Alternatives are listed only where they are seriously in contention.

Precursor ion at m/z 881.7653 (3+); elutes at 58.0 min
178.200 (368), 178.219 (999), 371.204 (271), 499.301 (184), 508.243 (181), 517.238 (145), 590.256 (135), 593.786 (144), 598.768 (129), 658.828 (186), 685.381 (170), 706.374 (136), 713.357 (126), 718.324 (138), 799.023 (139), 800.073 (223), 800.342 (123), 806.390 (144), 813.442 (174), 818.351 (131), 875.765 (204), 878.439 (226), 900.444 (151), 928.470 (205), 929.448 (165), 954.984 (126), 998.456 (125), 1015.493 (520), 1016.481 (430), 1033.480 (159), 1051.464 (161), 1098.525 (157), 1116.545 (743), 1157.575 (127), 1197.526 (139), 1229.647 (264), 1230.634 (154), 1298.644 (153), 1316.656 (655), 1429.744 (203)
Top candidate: QSNNKYAASSYLSLTSDQWKSHK - 99%
PTMs: none
Monoisotopic mass: 2642.2725 Da
Explained intensity: 62%
Fragment annotation: 371.20 = y3+ | 499.30 = y4+ | 685.38 = y5+ | 813.44 = y6+ | 928.47 = y7+ | 1015.49 = y8+ | 508.24 = y8++ | 1116.55 = y9+ | 1229.65 = y10+ | 1316.66 = y11+ | 658.83 = y11++ | 1429.74 = y12+ | 954.98 = y17++ | 1157.58 = y20++ | 806.39 = b7+ | 1051.46 = b10+ | 998.46 = y8-NH3+ | 1098.53 = y9-H2O+ | 1298.64 = y11-H2O+ | 706.37 = y12-H2O++ | 718.32 = b6-NH3+ | 1033.48 = b10-H2O+ | 517.24 = b10-H2O++ | 1197.53 = b11-NH3+ | 598.77 = b11-H2O++ | 875.77 = p-H2O+++

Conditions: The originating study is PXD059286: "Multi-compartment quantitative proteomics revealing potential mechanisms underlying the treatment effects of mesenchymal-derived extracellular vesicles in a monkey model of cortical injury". The sample originates from Macaca mulatta. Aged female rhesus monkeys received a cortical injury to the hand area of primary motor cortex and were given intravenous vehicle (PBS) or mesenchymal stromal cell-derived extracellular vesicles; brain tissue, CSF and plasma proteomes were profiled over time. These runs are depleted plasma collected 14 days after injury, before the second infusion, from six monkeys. Sample details: material: depleted plasma; health: cortical injury of primary motor cortex; time: 14 days after injury (before second infusion). Enzyme: trypsin. Peptides were fragmented with HCD and the spectra were recorded on Orbitrap Fusion Lumos.